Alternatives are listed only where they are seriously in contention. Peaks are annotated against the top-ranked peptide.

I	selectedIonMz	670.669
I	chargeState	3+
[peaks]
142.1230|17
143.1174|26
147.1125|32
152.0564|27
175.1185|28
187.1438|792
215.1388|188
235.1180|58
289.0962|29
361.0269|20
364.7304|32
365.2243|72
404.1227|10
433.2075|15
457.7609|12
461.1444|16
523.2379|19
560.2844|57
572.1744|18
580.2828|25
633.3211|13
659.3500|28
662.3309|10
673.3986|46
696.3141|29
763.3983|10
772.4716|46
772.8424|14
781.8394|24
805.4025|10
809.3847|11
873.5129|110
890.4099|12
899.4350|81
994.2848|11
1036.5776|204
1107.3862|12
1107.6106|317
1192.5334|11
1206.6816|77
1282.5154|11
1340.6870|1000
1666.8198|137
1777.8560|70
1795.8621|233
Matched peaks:
| m/z | ion |
|---|---|
| 147.1125 | y(1) |
| 187.1438 | a(2) |
| 215.1388 | b(2) |
| 289.0962 | internal C[Carbamidomethyl]Q |
| 404.1227 | internal DC[Carbamidomethyl]Q |
| 461.1444 | internal GDC[Carbamidomethyl]Q |
| 673.3986 | y(5) |
| 772.4716 | y(6) |
| 805.4025 | y(13)++ |
| 873.5129 | y(7) |
| 1036.5776 | y(8) |
| 1107.6106 | y(9) |
| 1206.6816 | y(10) |
| 1666.8198 | y(14) |
| 1777.8560 | y(15)-H2O |
| 1795.8621 | y(15) |
ID: TLEGDC[Carbamidomethyl]QVAYTVIREQK, 0.99
Elemental formula: C85H140N24O30S | Theoretical neutral mass: 2008.9888 Da | Matched intensity: 58% | Bond coverage: 10 of 16 | Precursor neutral mass: 2008.985 Da

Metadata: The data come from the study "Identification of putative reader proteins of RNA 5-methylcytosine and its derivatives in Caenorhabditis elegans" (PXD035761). Species: Caenorhabditis elegans. Experimental condition: material: whole worm lysate, RNA bait pulldown; time: gravid adult; medium: NGM plates with E. coli HB101. Enzyme: trypsin. The data come from Q Exactive. The software merged each recognised isotope cluster into one peak at charge 1.